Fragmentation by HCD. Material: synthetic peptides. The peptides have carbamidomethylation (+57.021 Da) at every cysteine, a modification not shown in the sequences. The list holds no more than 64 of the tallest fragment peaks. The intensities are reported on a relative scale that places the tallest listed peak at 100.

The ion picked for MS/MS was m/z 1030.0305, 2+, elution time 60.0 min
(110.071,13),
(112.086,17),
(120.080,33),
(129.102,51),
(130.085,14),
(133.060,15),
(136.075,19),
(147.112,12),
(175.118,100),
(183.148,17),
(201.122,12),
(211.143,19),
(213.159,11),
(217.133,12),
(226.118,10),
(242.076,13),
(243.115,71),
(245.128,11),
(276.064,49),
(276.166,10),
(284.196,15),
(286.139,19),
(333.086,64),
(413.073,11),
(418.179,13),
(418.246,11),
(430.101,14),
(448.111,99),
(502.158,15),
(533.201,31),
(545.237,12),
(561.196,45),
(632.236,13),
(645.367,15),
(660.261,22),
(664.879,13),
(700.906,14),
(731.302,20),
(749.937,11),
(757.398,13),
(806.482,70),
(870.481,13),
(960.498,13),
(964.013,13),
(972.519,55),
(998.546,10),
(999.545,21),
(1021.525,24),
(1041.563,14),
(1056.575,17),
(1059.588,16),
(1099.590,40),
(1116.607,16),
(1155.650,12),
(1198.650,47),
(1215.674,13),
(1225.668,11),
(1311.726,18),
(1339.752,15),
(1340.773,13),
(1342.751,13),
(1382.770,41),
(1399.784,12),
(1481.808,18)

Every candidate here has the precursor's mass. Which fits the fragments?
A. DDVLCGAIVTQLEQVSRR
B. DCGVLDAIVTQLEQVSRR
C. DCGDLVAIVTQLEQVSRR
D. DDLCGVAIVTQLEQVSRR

C, that is, DCGDLVAIVTQLEQVSRR.

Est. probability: 0.99
Peak annotations: 175.12 is y1, 448.11 is b4, 806.48 is y14++, 333.09 is b3, 972.52 is y17++, 276.06 is b2, 1198.65 is y10-NH3, 561.20 is b5, 1382.77 is y12-NH3, 1099.59 is y9-NH3, 533.20 is a5, 1021.53 is precursor-NH3++, 660.26 is b6, 731.30 is b7, 286.14 is int GDL, 1311.73 is y11-NH3, 112.09 is R-NH3 immonium, 1116.61 is y9, 284.20 is int LVA, 645.37 is y5, 430.10 is b4-H2O, 757.40 is y6-NH3, 664.88 is y11++, 1215.67 is y10, 964.01 is y17-NH3++, 870.48 is y7-NH3, 1399.78 is y12, 201.12 is int VT, 749.94 is y13++, 418.25 is y3, 213.16 is int LV, 998.55 is y8-NH3